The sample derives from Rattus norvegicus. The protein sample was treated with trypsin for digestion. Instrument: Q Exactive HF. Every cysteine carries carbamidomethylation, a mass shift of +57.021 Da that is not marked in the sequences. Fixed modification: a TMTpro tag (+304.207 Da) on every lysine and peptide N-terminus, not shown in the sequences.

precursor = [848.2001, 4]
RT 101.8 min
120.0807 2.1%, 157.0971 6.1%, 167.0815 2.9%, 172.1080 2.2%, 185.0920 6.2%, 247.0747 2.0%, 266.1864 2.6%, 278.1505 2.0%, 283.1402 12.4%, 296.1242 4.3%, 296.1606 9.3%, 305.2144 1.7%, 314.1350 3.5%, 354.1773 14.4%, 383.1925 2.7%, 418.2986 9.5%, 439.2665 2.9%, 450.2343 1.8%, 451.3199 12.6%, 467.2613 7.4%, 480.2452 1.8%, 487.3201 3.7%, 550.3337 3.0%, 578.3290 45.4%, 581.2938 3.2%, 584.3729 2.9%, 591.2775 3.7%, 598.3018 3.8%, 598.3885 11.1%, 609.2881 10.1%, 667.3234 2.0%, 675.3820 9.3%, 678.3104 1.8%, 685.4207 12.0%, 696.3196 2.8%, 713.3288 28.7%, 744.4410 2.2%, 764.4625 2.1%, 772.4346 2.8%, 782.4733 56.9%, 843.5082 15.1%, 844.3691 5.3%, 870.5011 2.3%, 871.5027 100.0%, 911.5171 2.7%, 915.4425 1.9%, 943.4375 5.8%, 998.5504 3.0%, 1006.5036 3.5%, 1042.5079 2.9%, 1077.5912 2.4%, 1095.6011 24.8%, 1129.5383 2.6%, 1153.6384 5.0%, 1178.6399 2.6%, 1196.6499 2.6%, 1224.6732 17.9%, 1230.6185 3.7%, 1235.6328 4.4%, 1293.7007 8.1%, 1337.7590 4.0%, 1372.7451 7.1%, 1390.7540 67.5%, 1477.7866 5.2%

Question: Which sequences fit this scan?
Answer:
  LCPPVPGQALMDMVVSPPTPSEPSFK (confidence 0.99)

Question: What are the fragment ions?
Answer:
mz,ion
451.3199,y1 +K
598.3885,y2 +F
685.4207,y3 +S
782.4733,y4 +P
911.5171,y5 +E
998.5504,y6 +S
1095.6011,y7 +P
1196.6499,y8 +T
1293.7007,y9 +P
1390.7540,y10 +P
1477.7866,y11 +S
418.2986,b1 +L
578.3290,b2 +C
675.3820,b3 +P
772.4346,b4 +P
871.5027,b5 +V
1153.6384,b8 +PGQ
1224.6732,b9 +A
1337.7590,b10 +L
764.4625,y4-H2O
1077.5912,y7-H2O
1178.6399,y8-H2O
1372.7451,y10-H2O
550.3337,a2
744.4410,a4
843.5082,a5
157.0971,int. SP-CO
167.0815,int. SP-H2O
185.0920,int. SP
247.0747,int. MD
278.1505,int. PPT-H2O
283.1402,int. PGQ
296.1242,int. PSE-H2O
296.1606,int. PPT
314.1350,int. PSE
354.1773,int. PGQA
383.1925,int. SPPT
467.2613,int. PGQAL
480.2452,int. PPTPS
598.3018,int. PGQALM
609.2881,int. PPTPSE
120.0807,imm. F
305.2144,cleaved tag

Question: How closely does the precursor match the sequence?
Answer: The calculated m/z comes out at 848.2005, for an error of -0.5 ppm.

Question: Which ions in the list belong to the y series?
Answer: y1, y2, y3, y4, y5, y6, y7, y8, y9, y10 and y11.